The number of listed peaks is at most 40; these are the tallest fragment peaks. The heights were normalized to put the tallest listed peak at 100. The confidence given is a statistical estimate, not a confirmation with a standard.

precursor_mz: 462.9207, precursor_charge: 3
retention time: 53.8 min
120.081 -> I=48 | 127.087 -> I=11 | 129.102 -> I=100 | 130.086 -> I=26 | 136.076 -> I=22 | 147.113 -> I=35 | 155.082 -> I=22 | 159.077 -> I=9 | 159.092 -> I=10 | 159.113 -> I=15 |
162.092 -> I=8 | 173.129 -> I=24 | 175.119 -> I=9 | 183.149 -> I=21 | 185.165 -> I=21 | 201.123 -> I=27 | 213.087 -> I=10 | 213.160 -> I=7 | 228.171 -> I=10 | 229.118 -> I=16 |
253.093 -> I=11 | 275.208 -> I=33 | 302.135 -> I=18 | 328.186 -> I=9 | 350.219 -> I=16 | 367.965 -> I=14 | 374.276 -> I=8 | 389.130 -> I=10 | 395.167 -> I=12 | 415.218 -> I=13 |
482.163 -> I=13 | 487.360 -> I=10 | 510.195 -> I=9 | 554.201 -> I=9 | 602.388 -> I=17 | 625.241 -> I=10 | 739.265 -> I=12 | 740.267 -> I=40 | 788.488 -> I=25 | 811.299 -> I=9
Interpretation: TDDGPISVDLVKK - 99%
Chemical formula: C60H103N15O22
Monoisotopic mass: 1385.7402 Da
Backbone bonds with an ion: 7 of 12
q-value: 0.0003
Source protein: Lipoprotein (TDE_0186, Q73RA5)
Residues: 271-283
Organism: Treponema denticola
Precursor neutral mass: 1385.740 Da
Residues the ladder does not order: T1-G4, P5-I6, S7-V8
Interpreted peaks: 147.11 y1, 275.21 y2, 374.28 y3, 487.36 y4, 602.39 y5, 788.49 y7, 389.13 b4, 129.10 y1-H2O, 130.09 y1-NH3, 302.14 int(SVD), 328.19 int(VDL), 415.22 int(ISVD)

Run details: Sample source (organism): Treponema denticola ATCC 35405. Recorded for this sample: strain: ATCC 35405. For digestion, trypsin was used. The mass spectrometer used for acquisition was Q Exactive.